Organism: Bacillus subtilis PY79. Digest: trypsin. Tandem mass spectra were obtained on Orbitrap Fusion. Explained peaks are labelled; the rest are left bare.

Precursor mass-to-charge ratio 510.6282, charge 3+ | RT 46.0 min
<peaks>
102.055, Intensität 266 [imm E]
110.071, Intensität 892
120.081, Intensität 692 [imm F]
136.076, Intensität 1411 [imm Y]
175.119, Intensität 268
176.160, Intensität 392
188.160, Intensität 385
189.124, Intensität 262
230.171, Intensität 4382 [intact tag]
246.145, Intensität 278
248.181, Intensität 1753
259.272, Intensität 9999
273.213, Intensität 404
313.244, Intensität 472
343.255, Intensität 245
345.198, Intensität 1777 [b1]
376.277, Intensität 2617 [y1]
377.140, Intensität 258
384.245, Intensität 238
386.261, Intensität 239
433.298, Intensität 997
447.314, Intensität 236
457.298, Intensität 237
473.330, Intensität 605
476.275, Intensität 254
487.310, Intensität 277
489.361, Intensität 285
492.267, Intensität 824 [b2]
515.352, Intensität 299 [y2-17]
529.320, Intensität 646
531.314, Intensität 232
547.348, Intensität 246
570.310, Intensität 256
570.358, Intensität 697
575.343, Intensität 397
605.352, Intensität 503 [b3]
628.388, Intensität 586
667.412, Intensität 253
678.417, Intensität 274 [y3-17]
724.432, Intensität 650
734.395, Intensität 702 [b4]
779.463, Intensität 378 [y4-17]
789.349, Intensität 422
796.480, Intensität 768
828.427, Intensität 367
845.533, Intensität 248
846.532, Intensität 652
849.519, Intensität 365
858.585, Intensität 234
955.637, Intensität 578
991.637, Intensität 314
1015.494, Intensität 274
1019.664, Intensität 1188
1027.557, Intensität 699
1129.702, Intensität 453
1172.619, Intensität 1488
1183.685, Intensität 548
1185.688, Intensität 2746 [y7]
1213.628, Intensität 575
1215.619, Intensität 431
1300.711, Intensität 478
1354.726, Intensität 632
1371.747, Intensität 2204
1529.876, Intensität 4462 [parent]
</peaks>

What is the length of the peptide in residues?
Number of residues: 8.

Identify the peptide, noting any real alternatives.
#1 (+229.16)-N(+0.98)FIETYRK(+229.16) 99%

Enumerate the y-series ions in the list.
y1 and y7.

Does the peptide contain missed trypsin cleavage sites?
It contains 1, located after R7.

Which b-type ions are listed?
b1, b2, b3 and b4.

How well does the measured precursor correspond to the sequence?
Since the calculated m/z is 510.6291, the error works out to -1.8 ppm.